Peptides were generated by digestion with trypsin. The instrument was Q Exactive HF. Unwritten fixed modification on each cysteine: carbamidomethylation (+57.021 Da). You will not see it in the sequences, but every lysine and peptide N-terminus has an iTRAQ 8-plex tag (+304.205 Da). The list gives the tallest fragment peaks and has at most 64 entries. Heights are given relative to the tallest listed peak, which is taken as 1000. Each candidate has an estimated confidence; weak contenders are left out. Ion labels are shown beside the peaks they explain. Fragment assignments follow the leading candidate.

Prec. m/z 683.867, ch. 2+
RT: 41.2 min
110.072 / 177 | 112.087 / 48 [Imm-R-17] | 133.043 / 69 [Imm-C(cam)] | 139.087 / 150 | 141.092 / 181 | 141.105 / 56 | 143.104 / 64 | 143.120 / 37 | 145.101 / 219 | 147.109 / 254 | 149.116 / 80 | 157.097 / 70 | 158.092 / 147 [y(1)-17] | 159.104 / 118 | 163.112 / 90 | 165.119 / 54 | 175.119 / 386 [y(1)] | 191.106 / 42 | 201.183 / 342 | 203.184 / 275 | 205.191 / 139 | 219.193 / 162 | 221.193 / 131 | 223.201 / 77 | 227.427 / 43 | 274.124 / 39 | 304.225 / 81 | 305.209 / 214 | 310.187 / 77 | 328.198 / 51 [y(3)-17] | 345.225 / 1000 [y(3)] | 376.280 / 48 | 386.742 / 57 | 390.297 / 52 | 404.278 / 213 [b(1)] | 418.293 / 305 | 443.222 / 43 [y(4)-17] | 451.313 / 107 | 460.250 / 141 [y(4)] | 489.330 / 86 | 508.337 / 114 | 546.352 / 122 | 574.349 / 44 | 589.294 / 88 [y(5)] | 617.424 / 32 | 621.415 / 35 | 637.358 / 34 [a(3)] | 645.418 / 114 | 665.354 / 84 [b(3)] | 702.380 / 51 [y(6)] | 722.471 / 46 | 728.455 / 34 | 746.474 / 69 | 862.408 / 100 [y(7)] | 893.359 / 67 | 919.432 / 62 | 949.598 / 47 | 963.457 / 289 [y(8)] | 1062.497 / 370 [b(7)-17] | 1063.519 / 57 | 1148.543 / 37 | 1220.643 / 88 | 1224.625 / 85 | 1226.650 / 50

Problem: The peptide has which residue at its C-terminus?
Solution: Arginine, i.e. R.

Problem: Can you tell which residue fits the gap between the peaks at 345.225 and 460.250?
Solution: A gap of 115.025 fits asparagine (N) with deamidation, residue mass 115.027.

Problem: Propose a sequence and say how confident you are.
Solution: VTCLEN(deam)GLR (confident, 99%)

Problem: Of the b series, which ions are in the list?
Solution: b1 and b3.